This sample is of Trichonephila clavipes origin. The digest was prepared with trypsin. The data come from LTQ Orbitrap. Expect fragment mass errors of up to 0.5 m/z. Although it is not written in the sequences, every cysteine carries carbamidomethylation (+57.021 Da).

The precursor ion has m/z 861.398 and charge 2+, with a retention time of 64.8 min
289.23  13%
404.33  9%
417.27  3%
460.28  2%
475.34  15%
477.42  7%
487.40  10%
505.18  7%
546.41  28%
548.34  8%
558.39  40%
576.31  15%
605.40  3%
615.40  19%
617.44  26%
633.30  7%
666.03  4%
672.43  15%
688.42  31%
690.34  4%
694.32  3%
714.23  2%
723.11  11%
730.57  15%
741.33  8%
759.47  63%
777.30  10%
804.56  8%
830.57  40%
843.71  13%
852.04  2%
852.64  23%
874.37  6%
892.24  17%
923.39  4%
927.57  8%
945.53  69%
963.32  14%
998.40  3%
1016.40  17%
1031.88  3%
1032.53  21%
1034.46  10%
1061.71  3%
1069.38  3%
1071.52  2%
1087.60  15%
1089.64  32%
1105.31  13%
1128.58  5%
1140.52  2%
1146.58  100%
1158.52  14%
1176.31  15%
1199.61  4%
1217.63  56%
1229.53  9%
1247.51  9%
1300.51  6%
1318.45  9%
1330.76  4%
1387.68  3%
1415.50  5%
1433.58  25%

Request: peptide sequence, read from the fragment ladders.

The precursor m/z of 861.398 at charge 2+ translates to a neutral mass of 1720.781 Da.

Take water plus a proton (19.018) as the start and read the y series from the C-terminus:
y? 289.23: +270.21 = possibly N + R
y? 404.33: +115.10 = D
y? 475.34: +71.01 = A
y? 546.41: +71.07 = A
y? 617.44: +71.03 = A
y? 688.42: +70.98 = A
y? 759.47: +71.05 = A
y? 830.57: +71.10 = A
y? 945.53: +114.96 = D
y? 1032.53: +87.00 = S
y? 1089.64: +57.11 = G
y? 1146.58: +56.94 = G
y? 1217.63: +71.05 = A
y? 1330.76: +113.13 = L/I
y? 1387.68: +56.92 = G
Interval from the last y ion to the full peptide (MH+): 334.11 = a gap of unknown composition

b ladder from the N-terminus, baseline proton = 1.007:
b? 505.18: +504.17 = a gap of unknown composition
b? 576.31: +71.13 = A
b? 633.30: +56.99 = G
b? 690.34: +57.04 = G
b? 777.30: +86.96 = S
b? 892.24: +114.94 = D
b? 963.32: +71.08 = A
b? 1034.46: +71.14 = A
b? 1247.51: +213.05 = possibly G + R, or N + V
b? 1318.45: +70.94 = A
b? 1433.58: +115.13 = D
Interval from the last b ion to the full peptide (MH+ less H2O): 270.20 = possibly N + R

These singly charged ions give only part of the sequence: (334.11 Da)GLAGGSDAAAAAAD(270.21 Da). L = Leu or Ile.

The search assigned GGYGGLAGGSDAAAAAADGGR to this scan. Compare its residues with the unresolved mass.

334.11: GGYG, 334.128 by calculation
270.21: GGR, 270.144 by calculation
Its calculated mass is 1720.776 Da, and the precursor gives 1720.781.

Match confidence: 99%
Peak identities: y14 1146.58, y11 945.53, y9 759.47, y15 1217.63, b7-H2O 558.39, y10 830.57, y13 1089.64, y8 688.42, y6 546.41, y7 617.44, b18 1433.58, precursor-H2O 2+ 852.64, y12 1032.53, b8-H2O 615.40, b11 892.24, b13-H2O 1016.40, b9-H2O 672.43, y5 475.34, b14-H2O 1087.60, b7 576.31, b12 963.32, b15-H2O 1158.52, y3 289.23, y18 2+ 723.11, b13 1034.46, b10 777.30, b6-H2O 487.40, b16-H2O 1229.53, b17 1318.45, y4 404.33, b16 1247.51, y19 2+ 804.56, a7 548.34, y9-H2O 741.33, y11-H2O 927.57, a6 477.42, b8 633.30, b6 505.18, b11-H2O 874.37, y14-H2O 1128.58, y16 1330.76, y15-H2O 1199.61, b9 690.34, y16 2+ 666.03, a8 605.40, y17 2+ 694.32, y17 1387.68, y13-H2O 1071.52